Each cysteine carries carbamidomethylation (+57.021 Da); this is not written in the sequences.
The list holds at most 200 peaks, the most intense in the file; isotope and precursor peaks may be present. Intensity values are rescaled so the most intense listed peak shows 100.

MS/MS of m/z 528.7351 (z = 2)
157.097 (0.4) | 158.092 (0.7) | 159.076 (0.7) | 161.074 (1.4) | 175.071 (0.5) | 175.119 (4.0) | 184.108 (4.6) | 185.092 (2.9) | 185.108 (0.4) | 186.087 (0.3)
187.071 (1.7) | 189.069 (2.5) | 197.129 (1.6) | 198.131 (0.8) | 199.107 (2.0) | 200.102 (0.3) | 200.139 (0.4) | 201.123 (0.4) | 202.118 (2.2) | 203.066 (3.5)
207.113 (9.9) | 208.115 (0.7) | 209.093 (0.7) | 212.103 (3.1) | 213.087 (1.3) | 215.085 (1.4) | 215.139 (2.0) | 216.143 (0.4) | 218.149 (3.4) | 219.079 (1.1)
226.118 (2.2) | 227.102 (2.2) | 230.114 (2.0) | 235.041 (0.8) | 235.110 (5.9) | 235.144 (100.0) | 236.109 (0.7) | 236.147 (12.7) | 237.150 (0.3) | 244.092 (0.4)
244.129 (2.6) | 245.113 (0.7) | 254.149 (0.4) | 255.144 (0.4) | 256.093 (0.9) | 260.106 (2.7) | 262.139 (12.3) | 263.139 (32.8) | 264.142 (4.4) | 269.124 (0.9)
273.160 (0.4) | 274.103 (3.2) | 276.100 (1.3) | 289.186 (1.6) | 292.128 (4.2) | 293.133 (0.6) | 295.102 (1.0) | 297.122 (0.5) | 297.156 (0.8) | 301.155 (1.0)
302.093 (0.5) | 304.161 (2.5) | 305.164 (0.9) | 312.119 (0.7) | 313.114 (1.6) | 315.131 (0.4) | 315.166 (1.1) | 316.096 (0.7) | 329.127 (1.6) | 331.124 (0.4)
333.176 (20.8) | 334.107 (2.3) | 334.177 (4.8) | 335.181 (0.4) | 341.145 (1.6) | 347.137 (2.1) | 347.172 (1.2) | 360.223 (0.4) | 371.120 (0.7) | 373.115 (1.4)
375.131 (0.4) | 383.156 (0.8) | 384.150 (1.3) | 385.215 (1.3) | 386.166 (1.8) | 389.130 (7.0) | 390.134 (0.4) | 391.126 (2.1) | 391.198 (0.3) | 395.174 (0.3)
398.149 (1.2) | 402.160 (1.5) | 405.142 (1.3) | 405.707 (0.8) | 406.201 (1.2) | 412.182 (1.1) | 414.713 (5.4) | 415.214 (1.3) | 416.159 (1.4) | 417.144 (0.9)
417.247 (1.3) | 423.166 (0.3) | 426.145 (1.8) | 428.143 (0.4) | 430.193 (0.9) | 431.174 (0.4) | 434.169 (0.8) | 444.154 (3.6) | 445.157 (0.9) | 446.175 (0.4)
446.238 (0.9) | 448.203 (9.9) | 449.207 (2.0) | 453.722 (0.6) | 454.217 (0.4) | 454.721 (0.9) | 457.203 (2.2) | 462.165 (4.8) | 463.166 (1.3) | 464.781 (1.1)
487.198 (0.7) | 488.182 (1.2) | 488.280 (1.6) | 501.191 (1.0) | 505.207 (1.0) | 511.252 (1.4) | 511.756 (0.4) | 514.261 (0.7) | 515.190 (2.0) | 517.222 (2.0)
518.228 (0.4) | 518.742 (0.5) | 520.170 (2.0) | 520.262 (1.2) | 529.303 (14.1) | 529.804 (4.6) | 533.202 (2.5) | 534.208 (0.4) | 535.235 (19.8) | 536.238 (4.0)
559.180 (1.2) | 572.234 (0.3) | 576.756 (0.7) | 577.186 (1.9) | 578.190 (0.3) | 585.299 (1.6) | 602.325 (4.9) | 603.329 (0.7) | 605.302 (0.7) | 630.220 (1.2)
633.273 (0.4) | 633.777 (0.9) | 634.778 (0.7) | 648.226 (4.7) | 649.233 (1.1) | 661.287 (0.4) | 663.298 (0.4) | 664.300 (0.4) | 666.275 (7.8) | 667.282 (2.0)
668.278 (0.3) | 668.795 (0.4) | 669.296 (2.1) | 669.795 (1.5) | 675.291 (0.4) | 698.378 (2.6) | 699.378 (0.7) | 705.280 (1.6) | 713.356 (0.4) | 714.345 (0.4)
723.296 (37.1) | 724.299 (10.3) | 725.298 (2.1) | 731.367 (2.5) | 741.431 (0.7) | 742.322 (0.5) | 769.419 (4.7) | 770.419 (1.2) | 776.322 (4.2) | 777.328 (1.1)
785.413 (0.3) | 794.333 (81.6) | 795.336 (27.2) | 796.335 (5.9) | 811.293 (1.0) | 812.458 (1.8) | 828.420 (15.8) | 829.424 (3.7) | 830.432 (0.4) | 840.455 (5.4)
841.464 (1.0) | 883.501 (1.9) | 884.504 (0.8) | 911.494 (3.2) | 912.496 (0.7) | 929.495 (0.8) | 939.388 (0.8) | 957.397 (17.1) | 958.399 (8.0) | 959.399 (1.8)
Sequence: VYAGMSDADK [0.99]
Modifications: none
Molecular formula: C44H69N11O17S
Theoretical neutral mass: 1055.4594 Da
Matched intensity: 67%
Bonds covered: 8 of 9
Matched peaks: 262.139 = y2, 333.176 = y3, 448.203 = y4, 535.235 = y5, 666.275 = y6, 723.296 = y7, 794.333 = y8, 957.397 = y9, 263.139 = b2, 391.198 = b4, 244.129 = y2-H2O, 245.113 = y2-NH3, 315.166 = y3-H2O, 430.193 = y4-H2O, 431.174 = y4-NH3, 517.222 = y5-H2O, 705.280 = y7-H2O, 776.322 = y8-H2O, 939.388 = y9-H2O, 235.144 = a2, 159.076 = internal DA-CO, 161.074 = internal GM-CO, 175.071 = internal SD-CO, 187.071 = internal DA, 189.069 = internal GM, 203.066 = internal SD, 219.079 = internal MS, 256.093 = internal SDA-H2O, 260.106 = internal AGM, 274.103 = internal SDA, 276.100 = internal GMS, 292.128 = internal YAG, 316.096 = internal MSD-H2O, 334.107 = internal MSD, 347.137 = internal AGMS, 389.130 = internal SDAD, 391.126 = internal GMSD, 405.142 = internal MSDA, 423.166 = internal YAGM, 236.147 = a2 isotope, 237.150 = a2 2nd isotope, 264.142 = b2 isotope, 293.133 = internal YAG isotope, 334.177 = y3 isotope, 335.181 = y3 2nd isotope, 390.134 = internal SDAD isotope, 449.207 = y4 isotope, 518.228 = y5-H2O isotope, 536.238 = y5 isotope, 667.282 = y6 isotope, 724.299 = y7 isotope, 725.298 = y7 2nd isotope, 777.328 = y8-H2O isotope, 795.336 = y8 isotope, 796.335 = y8 2nd isotope, 958.399 = y9 isotope, 959.399 = y9 2nd isotope
Another precursor seems to contribute: ERVEALAAAK/2 at m/z 529.30, with 218.149 = y2, 289.186 = y3, 360.223 = y4, 514.261 = b4, 585.299 = b5, 698.378 = b6, 769.419 = b7, 840.455 = b8, 911.494 = b9

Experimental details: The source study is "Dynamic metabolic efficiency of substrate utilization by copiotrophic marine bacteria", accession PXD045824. Species in the dataset: Alteromonas macleodii and Ruegeria pomeroyi DSS-3. Recorded for this sample: strain: DSS-3; material: cells; medium: acetate. The protease here was trypsin. Instrument for these spectra: Orbitrap Fusion.